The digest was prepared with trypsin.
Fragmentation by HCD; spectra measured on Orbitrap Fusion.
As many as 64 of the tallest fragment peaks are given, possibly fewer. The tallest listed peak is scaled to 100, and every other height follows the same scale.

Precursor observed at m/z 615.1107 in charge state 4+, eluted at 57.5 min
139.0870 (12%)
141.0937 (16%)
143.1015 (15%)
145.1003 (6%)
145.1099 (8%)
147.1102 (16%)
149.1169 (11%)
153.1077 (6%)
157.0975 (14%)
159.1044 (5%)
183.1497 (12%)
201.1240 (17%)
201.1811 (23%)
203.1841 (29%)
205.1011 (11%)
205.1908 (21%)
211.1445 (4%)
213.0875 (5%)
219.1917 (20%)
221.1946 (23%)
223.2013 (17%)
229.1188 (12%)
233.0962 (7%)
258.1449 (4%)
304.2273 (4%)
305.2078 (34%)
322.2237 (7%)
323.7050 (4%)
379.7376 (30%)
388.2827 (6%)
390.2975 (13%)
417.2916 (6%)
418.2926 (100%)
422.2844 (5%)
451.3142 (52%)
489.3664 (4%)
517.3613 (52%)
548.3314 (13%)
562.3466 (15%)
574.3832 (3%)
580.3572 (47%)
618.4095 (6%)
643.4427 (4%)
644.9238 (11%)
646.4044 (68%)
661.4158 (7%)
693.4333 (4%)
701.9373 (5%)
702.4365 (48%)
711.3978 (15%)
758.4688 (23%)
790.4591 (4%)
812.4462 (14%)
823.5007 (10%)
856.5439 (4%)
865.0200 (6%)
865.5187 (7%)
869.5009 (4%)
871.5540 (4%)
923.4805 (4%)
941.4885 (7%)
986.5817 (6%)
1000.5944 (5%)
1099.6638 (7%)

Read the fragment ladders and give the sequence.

The neutral mass calculated from the precursor m/z 615.1107 and charge 4+ is 2456.414 Da.

Start at 19.018 (water plus a proton) and follow the y series from the C-terminus:
y1 451.3142: +432.2964 = K(+304.21)
y2 580.3572: +129.0430 = E
y3 711.3978: +131.0406 = M
y4 812.4462: +101.0484 = T
y5 941.4885: +129.0423 = E
Gap between the last y ion and the whole peptide (MH+): 1515.93 = a stretch of undetermined residues

Stepping through the b ions from the N-terminus, beginning from a proton (1.007):
b1 418.2926: +417.2853 = L/I with the terminal +304.21
b2 517.3613: +99.0687 = V
b3 646.4044: +129.0431 = E
b5 856.5439: +210.1395 = a mass that would fit L/I + P

Across the two ladders, b 856.5439 to the complement of y 941.4885: 660.40 = a stretch of undetermined residues

Partial sequence: [+304.2054]-LVE(210.1395 Da)(660.40 Da)ETMEK[+304.2054]. Leu and Ile weigh the same, so both are written L.

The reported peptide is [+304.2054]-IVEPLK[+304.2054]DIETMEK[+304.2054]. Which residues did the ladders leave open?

- PL: calculated 210.137, observed 210.1395
- K[+304.2054]DI: calculated 660.411, observed 660.40
Whole peptide: calculated 2456.433 Da, measured 2456.414.

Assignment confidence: confident, 99%
Labelled peaks: 451.31 y1; 580.36 y2; 711.40 y3; 812.45 y4; 941.49 y5; 418.29 b1; 517.36 b2; 646.40 b3; 856.54 b5; 644.92 b6^2; 702.44 b7^2; 823.50 b9^2; 562.35 y2-H2O; 923.48 y5-H2O; 693.43 b7-H2O^2; 865.02 b10-H2O^2; 390.30 a1; 489.37 a2; 618.41 a3; 183.15 internal PL-CO; 201.12 internal VE-CO; 205.10 internal TM-CO; 211.14 internal PL; 229.12 internal VE; 233.10 internal TM; 548.33 internal K[+304.2054]D; 643.44 internal PLK[+304.2054]; 661.42 internal LK[+304.2054]D; 758.47 internal PLK[+304.2054]D; 790.46 internal K[+304.2054]DIE; 871.55 internal PLK[+304.2054]DI; 1000.59 internal PLK[+304.2054]DIE; 865.52 b10-H2O^2 M+1